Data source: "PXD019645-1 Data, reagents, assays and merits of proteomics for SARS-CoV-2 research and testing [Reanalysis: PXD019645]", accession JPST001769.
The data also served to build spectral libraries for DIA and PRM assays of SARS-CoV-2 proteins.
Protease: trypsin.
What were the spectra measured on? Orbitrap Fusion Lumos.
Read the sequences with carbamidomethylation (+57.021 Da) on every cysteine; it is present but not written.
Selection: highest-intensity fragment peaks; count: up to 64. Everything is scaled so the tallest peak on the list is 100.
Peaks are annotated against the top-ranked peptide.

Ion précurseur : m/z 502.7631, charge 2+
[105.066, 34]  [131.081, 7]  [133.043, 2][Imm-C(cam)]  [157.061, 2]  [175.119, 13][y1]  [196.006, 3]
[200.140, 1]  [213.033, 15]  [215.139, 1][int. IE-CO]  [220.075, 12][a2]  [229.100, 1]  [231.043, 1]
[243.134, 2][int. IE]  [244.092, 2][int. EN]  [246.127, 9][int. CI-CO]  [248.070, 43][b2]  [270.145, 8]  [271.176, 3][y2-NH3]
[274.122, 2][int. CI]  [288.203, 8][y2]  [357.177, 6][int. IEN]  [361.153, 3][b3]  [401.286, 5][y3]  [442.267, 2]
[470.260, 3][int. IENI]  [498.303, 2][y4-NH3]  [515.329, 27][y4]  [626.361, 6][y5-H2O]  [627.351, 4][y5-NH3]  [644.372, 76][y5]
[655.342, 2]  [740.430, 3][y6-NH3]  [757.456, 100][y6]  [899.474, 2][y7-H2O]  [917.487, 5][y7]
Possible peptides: {"SCIENILR": "99%"}
Chemical formula: C41H73N13O14S; Backbone bonds with an ion: 7 of 7; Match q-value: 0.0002